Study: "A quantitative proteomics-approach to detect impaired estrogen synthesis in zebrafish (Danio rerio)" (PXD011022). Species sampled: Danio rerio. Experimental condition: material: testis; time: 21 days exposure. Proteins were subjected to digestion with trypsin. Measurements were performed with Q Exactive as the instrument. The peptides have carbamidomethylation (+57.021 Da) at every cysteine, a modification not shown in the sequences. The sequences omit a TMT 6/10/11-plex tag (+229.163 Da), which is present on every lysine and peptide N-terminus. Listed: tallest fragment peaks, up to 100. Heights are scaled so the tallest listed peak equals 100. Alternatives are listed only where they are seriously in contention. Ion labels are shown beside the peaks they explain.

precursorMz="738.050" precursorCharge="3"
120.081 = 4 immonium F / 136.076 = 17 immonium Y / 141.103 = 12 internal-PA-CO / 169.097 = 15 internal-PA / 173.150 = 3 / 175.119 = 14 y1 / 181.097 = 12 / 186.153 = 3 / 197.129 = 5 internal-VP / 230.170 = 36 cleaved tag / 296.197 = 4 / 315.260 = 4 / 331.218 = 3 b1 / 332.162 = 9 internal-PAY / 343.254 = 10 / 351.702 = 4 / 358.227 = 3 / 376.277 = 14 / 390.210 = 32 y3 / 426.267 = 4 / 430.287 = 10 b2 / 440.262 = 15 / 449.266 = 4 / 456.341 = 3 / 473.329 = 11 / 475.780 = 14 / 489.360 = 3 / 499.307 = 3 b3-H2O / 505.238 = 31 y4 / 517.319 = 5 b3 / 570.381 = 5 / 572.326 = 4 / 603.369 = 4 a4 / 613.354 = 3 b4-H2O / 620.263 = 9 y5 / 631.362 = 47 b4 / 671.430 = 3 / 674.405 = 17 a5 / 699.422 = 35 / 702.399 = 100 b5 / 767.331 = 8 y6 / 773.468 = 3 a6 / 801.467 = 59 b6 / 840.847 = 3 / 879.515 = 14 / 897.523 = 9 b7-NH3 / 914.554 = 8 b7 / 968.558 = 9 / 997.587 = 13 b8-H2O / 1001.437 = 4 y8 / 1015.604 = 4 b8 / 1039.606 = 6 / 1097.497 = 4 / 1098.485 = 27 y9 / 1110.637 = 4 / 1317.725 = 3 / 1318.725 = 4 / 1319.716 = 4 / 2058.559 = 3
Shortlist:
* TVSNAVITVPAYFN[Deamidated]DSQR (0.99)
Modified residues: deamidation on N14
Calculated mass: 2211.1375 Da
Neutral mass: 2211.128 Da
Residues the ladder does not order: A11-Y12, S16-Q17